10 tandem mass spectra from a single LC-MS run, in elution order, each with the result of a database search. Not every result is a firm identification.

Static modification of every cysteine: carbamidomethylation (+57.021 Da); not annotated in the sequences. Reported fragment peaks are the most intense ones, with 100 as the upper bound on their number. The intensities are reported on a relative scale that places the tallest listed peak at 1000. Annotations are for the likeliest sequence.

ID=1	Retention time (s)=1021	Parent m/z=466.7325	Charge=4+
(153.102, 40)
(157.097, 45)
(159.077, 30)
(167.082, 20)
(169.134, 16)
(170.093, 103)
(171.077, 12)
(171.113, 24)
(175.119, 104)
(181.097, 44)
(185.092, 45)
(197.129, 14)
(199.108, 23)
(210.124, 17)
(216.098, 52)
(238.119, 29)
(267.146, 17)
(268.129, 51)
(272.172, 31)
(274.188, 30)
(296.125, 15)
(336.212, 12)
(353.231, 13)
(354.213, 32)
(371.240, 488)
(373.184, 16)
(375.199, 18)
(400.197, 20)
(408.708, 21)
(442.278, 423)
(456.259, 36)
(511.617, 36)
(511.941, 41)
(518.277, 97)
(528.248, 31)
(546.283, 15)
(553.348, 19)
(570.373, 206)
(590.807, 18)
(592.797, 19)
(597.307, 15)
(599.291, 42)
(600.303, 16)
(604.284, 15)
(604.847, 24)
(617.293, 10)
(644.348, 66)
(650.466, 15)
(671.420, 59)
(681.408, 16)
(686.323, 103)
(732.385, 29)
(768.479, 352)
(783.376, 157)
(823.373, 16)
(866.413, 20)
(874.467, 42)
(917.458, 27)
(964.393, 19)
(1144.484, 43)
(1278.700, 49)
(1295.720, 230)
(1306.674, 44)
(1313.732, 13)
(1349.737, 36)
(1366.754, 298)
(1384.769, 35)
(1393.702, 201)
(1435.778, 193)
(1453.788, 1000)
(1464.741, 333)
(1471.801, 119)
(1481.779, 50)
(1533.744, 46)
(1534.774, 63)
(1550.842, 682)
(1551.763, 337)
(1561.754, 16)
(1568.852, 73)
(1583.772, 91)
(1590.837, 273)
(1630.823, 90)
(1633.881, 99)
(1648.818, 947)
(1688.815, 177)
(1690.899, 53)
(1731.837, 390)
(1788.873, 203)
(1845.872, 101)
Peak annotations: y1 +R at 175.12, y2 +V at 274.19, y3 +P at 371.24, y4 +A at 442.28, y5 +K at 570.37, y6 +T at 671.42, y6++ at 336.21, y7 +P at 768.48, y11 at 1306.67, y12 +S at 1393.70, y13 +A at 1464.74, y14 +S at 1551.76, y15 +P at 1648.82, b3 +GGT at 216.10, y3-H2O at 353.23, y3-NH3 at 354.21, y5-NH3 at 553.35, y8-H2O at 917.46, y11-H3PO4++ at 604.85, y12-H3PO4 at 1295.72, y13-H3PO4 at 1366.75, y14-H3PO4 at 1453.79, y14-H2O at 1533.74, y15-H3PO4 at 1550.84, y17-H2O at 1788.87, int PS-CO at 157.10, int GT at 159.08, int PS-H2O at 167.08, int PV-CO at 169.13, int TP-CO at 171.11, int TP-H2O at 181.10, int PS at 185.09, int PV at 197.13, int TP at 199.11
First choice: GGTPSASTRNS(ph)PTKAPVR
ID confidence: high, 85%
Other candidates: GGTPSAST(ph)RNSPTKAPVR, very low, 10%
The doubt is over which residue is modified.
Precursor mass error: +0.5 ppm

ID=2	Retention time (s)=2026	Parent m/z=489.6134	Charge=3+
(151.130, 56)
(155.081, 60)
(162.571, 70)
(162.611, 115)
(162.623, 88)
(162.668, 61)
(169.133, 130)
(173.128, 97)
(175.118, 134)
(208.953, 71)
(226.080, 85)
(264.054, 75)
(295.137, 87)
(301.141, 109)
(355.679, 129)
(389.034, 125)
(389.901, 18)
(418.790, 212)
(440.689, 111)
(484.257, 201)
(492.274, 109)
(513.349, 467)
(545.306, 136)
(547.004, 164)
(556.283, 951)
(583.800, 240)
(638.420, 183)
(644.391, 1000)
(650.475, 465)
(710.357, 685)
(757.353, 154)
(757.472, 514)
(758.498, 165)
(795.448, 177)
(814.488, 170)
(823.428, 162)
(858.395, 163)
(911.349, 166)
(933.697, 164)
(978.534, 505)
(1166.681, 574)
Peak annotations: y4 at 513.35, y5 +M at 644.39, y6 +L at 757.47, y7 +G at 814.49, b5 at 556.28, b7 +PG at 710.36, b7++ at 355.68, b8 +L at 823.43, a8 at 795.45, int PG at 155.08
First choice: DRVANPGLMIRPK
ID confidence: high, 90%
Precursor mass error: -0.3 ppm

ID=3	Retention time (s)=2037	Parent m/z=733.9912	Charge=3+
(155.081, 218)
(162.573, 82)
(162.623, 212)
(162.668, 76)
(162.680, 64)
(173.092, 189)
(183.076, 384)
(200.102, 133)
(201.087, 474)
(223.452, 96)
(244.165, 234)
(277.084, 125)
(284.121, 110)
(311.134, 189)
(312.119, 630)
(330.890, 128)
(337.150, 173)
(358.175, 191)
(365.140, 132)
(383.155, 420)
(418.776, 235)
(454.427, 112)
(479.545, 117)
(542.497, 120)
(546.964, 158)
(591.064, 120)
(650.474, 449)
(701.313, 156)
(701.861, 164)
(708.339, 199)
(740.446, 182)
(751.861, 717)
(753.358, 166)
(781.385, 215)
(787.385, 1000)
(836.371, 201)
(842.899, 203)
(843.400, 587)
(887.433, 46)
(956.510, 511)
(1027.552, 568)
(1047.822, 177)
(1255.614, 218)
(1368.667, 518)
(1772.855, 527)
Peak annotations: y2 +PK at 244.17, y6 at 781.39, y15++ at 836.37, b2 +EA at 201.09, y7-H3PO4 at 740.45, y9-H3PO4 at 956.51, y10-H3PO4 at 1027.55, y14-H3PO4++ at 751.86, y15-H3PO4++ at 787.39, y17-H3PO4 at 1772.86, b2-H2O at 183.08, b3-H2O at 312.12, b4-H2O at 383.16, a2 at 173.09, int AQ at 200.10, int M(ox)E at 277.08
First choice: EAEAQAAM(ox)EQASEGS(ph)LTRPK
ID confidence: low, 55%
Other candidates: EAEAQAAM(ox)EQASEGSLT(ph)RPK, very low, 30%
The doubt is over which residue is modified.

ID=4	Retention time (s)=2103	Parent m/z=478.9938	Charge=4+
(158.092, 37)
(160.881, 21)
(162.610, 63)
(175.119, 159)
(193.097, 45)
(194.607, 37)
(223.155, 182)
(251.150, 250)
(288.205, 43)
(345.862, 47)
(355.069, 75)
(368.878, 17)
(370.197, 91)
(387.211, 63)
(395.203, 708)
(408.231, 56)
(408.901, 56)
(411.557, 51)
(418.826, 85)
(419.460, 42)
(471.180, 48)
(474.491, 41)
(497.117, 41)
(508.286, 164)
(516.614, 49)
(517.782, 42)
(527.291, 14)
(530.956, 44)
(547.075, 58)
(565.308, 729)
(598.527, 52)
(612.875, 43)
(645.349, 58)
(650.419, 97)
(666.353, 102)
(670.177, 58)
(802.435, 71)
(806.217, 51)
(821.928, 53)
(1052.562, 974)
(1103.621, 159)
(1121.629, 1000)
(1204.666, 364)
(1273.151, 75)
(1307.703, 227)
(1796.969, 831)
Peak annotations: y1 +R at 175.12, y3 +GY at 395.20, y4 +L at 508.29, y5 +G at 565.31, y6 +T at 666.35, b2 +HL at 251.15, b3++ +H at 194.61, b6++ +TQR at 387.21, y1-NH3 at 158.09, b3-H2O at 370.20, b12-H3PO4 at 1307.70, a2 at 223.16, parent-H2O++++ at 474.49
First choice: HLHTQRPLS(ph)PTGLGYR
ID confidence: very high, 98%
Precursor mass error: -0.4 ppm

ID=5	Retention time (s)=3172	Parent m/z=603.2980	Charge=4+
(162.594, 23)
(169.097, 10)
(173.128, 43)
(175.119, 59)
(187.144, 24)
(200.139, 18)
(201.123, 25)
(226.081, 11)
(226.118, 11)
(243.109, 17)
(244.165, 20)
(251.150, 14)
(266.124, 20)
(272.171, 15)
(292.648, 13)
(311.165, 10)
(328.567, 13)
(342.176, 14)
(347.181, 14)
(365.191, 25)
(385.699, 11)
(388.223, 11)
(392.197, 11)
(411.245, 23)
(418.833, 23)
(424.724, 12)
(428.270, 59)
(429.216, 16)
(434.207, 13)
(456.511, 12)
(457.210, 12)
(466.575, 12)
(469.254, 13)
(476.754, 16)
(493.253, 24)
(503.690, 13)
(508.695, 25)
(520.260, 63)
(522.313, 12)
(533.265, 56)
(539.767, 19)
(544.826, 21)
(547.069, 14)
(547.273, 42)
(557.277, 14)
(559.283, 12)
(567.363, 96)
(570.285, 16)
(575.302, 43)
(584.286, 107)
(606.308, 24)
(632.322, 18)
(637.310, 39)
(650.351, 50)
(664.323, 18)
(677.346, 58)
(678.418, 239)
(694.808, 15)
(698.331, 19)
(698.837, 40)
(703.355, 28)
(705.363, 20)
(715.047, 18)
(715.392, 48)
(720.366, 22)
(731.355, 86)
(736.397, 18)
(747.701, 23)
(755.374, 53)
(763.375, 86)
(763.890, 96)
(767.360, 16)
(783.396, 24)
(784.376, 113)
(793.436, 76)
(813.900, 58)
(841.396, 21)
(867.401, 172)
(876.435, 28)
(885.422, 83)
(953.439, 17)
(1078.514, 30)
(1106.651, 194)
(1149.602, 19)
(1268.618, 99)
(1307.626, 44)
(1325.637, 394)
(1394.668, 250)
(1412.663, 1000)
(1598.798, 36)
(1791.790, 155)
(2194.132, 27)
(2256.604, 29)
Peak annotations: y1 +R at 175.12, y3 +PR at 428.27, y5 +HI at 678.42, y6 +D at 793.44, y8++ +MD at 520.26, y8+++ at 347.18, y9++ +Q at 584.29, y10 +T at 1268.62, y11 +G at 1325.64, y12 +S at 1412.66, y13++ +L at 763.38, y14++ +T at 813.90, b3 +NLH at 365.19, b4 +Q at 493.25, b6 +SG at 637.31, b7 +F at 784.38, b8 +T at 885.42, y3-NH3 at 411.25, y6-H2O++ at 388.22, y11-H2O at 1307.63, y12-H2O at 1394.67, y12-NH3++ at 698.33, b7-NH3 at 767.36, b8-H2O at 867.40, b8-H2O++ at 434.21, a2 at 200.14, int LS-CO at 173.13, int LS at 201.12, int LH at 251.15, int HQ at 266.12
First choice: NLHQSGFTLSGTQMDDHIPRR
ID confidence: very high, 99%
Precursor mass error: +0.9 ppm

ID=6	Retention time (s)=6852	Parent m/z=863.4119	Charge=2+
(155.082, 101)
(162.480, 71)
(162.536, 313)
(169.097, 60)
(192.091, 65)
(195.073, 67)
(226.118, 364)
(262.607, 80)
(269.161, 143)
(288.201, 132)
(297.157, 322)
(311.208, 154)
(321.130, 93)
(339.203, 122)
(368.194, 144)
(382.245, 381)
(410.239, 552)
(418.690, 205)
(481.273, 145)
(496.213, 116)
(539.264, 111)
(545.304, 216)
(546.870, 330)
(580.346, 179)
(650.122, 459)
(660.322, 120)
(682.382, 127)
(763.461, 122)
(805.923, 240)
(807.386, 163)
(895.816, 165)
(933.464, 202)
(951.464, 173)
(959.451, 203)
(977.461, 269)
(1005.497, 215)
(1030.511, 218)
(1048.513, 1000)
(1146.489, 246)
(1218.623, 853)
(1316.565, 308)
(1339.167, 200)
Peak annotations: y2 +LR at 288.20, y4 +EQ at 545.30, y5 +D at 660.32, y6 +F at 807.39, y9 +ATS(ph) at 1146.49, y11 +AV at 1316.57, b2 +AP at 169.10, b3 +G at 226.12, b4 +A at 297.16, b5 +I at 410.24, b6 +A at 481.27, b7 +V at 580.35, y8-H3PO4 at 977.46, y9-H3PO4 at 1048.51, y11-H3PO4 at 1218.62, a4 at 269.16, a5 at 382.25, int PG at 155.08, int PGAI at 339.20
First choice: APGAIAVATS(ph)FDEQLR
ID confidence: low, 60%
Other candidates: APGAIAVAT(ph)SFDEQLR, very low, 35%
The doubt is over which residue is modified.

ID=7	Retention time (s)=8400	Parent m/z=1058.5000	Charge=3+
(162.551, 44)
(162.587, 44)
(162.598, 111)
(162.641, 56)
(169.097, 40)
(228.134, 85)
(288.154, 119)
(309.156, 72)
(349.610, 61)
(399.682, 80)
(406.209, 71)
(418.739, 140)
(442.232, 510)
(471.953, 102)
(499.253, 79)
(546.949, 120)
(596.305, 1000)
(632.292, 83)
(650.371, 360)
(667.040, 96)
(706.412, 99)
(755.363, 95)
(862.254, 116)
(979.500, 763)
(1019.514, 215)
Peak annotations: y3 +PTA at 288.15, y5 +PG at 442.23, y7 +PG at 596.31, y12 at 1019.51, b2 +NL at 228.13, b5 +SSP at 499.25, int PA at 169.10, int PGPG at 309.16, int PGPGP at 406.21
First choice: NLSSPEQLTQFQTQVQTGS(ph)PPAGTPGPGPTA
ID confidence: low, 40%
Other candidates: NLSS(ph)PEQLTQFQTQVQTGSPPAGTPGPGPTA, very low, 10%
The doubt is over which residue is modified.

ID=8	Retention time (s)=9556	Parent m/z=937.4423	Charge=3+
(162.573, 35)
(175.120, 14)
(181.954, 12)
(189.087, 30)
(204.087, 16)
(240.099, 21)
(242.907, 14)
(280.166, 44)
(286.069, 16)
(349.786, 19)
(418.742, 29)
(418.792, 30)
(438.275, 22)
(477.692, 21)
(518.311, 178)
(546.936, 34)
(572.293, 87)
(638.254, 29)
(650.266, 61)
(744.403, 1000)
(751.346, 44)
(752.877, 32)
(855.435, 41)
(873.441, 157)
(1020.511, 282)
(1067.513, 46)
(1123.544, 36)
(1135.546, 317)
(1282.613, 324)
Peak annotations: y1 +R at 175.12, y4 +PVF at 518.31, y6 +PE at 744.40, y7 +E at 873.44, y8 +F at 1020.51, y9 +D at 1135.55, y10 +F at 1282.61, b2 +TS at 189.09, y7-H2O at 855.44, b12-NH3++ at 650.27
First choice: TSS(ph)PLLSSHPNDIVFDFEPEPVFR
ID confidence: low, 60%
Other candidates: TSSPLLS(ph)SHPNDIVFDFEPEPVFR, very low, 15%; TSSPLLSS(ph)HPNDIVFDFEPEPVFR, very low, 15%
The doubt is over which residue is modified.

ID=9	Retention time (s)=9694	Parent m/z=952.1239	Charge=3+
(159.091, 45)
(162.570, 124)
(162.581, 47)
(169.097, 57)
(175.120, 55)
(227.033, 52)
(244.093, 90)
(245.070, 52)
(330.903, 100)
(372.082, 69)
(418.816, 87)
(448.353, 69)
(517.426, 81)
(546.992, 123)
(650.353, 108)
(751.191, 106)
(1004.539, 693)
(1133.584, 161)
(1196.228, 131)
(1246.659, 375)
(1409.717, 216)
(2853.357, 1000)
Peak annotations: y1 +R at 175.12, y8 at 1004.54, y9 +E at 1133.58, y10 +L at 1246.66, y11 +Y at 1409.72, b2 +DQ at 244.09, imm(W) at 159.09
First choice: DQWTKYEEEVHYLEPYLEEVVR
ID confidence: high, 90%
Precursor mass error: +0.0 ppm

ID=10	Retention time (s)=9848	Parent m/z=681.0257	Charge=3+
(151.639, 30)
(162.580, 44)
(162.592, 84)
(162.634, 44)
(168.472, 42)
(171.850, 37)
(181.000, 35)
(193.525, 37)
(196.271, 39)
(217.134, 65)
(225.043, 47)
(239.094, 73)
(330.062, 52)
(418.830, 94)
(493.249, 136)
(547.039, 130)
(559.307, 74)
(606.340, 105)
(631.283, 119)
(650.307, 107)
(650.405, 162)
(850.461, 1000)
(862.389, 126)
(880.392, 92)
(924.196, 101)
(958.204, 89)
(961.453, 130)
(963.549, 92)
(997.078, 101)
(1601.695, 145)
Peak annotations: y5 at 493.25, y6 +L at 606.34, y8 +PF at 850.46, y9 +L at 963.55, b7 at 880.39, b7-H2O at 862.39, b8-H2O at 961.45
First choice: RLS(ph)QVDTVVLPFLGGFGR
ID confidence: high, 85%
Precursor mass error: -0.2 ppm

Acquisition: The material is from Carassius carassius. Brain tissue lysed, acetone-precipitated, reduced, alkylated and trypsin-digested; phosphopeptides enriched on TiO2; nano-LC C18 50 cm, 180 min gradient; Q Exactive data-dependent top-10 HCD, label-free quantitation. Sample conditions: material: brain; extract: phosphopeptides (TiO2 enrichment). The proteins were cleaved with trypsin. Tandem mass spectra were obtained on Q Exactive.